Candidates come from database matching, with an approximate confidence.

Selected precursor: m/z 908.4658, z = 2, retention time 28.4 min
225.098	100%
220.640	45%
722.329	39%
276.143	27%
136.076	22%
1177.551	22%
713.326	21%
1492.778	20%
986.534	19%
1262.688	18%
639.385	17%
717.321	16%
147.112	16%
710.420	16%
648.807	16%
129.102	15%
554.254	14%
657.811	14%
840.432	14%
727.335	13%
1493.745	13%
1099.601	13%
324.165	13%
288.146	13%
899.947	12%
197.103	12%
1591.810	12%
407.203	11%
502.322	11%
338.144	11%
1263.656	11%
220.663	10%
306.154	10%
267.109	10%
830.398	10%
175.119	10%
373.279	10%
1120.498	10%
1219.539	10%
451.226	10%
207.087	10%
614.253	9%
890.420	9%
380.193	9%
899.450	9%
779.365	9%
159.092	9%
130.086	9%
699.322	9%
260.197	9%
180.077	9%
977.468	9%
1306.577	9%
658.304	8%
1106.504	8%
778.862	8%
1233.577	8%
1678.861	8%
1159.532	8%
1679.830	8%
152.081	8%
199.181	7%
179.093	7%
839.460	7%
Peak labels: 225.098 (b2), 722.329 (b12++), 136.076 (imm Y), 1177.551 (b10), 713.326 (b12-H2O++), 1492.778 (y12), 986.534 (y8), 1262.688 (y10), 639.385 (y5), 717.321 (b6), 147.112 (y1), 710.420 (y6), 648.807 (b11-H2O++), 129.102 (y1-H2O), 554.254 (b5), 657.811 (b11++), 1099.601 (y9), 324.165 (b3), 899.947 (parent-NH3++), 197.103 (a2), 1591.810 (y13), 407.203 (b4-H2O), 502.322 (y4), 338.144 (int(EAH)), 306.154 (b3-H2O), 267.109 (int(HE)), 830.398 (b7), 373.279 (y3), 451.226 (int(AHEI)), 207.087 (b2-H2O), 380.193 (int(HEI)), 899.450 (parent-H2O++), 779.365 (b13++ isotope), 130.086 (y1-NH3), 699.322 (b6-H2O), 260.197 (y2), 977.468 (b8), 1106.504 (b9), 778.862 (b13++), 1678.861 (y14), 1159.532 (b10-H2O), 839.460 (y7)
Leading candidate: HSVTEYIFEAHEIIK
How sure: firm, 99%
Mods: none
Molecular formula: C84H126N20O25
Calculated mass: 1814.9203 Da
Precursor mass error: -1.8 ppm
Share of listed intensity explained: 71%
Bond coverage: 13 of 14
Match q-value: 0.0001
Protein: Cell division control protein 53 (CDC53, Q12018)
Observed mass: 1814.917 Da

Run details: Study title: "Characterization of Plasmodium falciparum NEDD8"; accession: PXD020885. Sample origin: Saccharomyces cerevisiae. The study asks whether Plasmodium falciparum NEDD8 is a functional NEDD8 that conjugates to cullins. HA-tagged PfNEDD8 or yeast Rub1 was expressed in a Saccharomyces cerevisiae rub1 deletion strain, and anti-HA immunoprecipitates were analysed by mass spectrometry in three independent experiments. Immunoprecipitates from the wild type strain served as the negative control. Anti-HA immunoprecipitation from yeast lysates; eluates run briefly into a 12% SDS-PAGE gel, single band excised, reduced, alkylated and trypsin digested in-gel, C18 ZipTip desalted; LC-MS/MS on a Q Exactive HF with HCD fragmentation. Recorded for this sample: strain: BY4741; material: anti-HA immunoprecipitate of cell lysate; genotype: rub1 deletion expressing HA-tagged yeast Rub1; treatment: anti-HA immunoprecipitation; medium: YPD; extract: in-gel tryptic digest. Protease used: trypsin. Which instrument and fragmentation? Q Exactive HF and HCD.